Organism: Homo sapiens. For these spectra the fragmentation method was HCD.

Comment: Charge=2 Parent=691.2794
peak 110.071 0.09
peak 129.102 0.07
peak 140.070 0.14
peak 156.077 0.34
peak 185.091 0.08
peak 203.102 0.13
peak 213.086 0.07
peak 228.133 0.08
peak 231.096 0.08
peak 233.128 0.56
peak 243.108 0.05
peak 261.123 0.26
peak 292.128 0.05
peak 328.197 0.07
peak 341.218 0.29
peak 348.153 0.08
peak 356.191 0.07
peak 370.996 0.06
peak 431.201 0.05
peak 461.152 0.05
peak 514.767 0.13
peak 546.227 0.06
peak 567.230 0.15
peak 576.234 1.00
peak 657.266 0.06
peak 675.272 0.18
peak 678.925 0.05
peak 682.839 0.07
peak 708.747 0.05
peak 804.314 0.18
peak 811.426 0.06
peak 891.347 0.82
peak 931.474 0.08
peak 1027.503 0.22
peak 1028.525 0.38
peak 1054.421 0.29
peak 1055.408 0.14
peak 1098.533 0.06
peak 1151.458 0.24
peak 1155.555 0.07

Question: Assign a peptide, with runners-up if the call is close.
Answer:
  ETPYSEEDFQH	confident, 99%

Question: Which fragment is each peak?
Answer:
| m/z | ion |
|---|---|
| 576.234 | y9++ |
| 891.347 | y7 |
| 233.128 | internal PY-CO |
| 156.077 | y1 |
| 1054.421 | y8 |
| 261.123 | internal PY |
| 1151.458 | y9 |
| 675.272 | y5 |
| 804.314 | y6 |
| 567.230 | y9-H2O++ |
| 203.102 | a2 |
| 110.071 | Imm-H |
| 231.096 | b2 |
| 348.153 | internal PYS |
| 213.086 | b2-H2O |
| 546.227 | y4 |
| 657.266 | y5-H2O |
| 431.201 | y3 |
| 461.152 | internal SEED |

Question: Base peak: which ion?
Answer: The ion observed at m/z 576.234 is y9++. It represents the last 9 residues (PYSEEDFQH), charge 2+.